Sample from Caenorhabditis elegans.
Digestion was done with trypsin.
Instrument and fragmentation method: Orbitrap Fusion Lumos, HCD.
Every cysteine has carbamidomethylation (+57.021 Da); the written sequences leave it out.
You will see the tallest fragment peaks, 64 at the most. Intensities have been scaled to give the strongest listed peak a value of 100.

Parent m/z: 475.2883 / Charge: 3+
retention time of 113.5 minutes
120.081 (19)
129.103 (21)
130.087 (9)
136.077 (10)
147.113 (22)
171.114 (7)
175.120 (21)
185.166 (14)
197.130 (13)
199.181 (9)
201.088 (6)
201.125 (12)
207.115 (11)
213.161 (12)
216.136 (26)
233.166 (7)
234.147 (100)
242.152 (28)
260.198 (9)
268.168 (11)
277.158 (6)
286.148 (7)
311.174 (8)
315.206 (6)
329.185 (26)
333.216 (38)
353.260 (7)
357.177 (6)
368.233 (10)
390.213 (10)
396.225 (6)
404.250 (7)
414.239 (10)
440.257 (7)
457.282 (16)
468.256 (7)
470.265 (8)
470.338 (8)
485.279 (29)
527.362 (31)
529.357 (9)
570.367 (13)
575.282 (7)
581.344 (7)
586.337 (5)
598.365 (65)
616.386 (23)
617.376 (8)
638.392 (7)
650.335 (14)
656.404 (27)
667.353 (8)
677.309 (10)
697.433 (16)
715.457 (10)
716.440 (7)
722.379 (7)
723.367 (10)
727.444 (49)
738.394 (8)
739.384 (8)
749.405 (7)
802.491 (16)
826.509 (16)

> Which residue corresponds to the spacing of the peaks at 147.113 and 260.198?
Gap: 113.085 | Match: leucine or isoleucine (L/I) | Residue mass: 113.084

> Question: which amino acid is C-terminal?
The residue is lysine (K).

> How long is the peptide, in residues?
A total of 14 residues.

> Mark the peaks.
129.103: y1-18
130.087: y1-17
147.113: y1
260.198: y2
268.168: int. GPL
396.225: b4-18
414.239: b4
440.257: b9-18^2+
457.282: a5
468.256: b5-17
470.338: y4
485.279: b5
527.362: y5
570.367: a6
581.344: b6-17
598.365: b6
638.392: y6-18
656.404: y6
697.433: b7
727.444: y7
826.509: y8

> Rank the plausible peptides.
KGLDAIVAEGPLIK, probability 99%

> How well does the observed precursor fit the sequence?
Against the calculated m/z of 475.2888, the error is -1.1 ppm.

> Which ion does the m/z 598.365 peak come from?
m/z: 598.365 | Ion: b6 | Description: the first 6 residues (KGLDAI), charge 1+

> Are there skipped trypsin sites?
1; cleavage was missed after K1.

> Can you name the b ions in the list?
b4, b5, b6 and b7.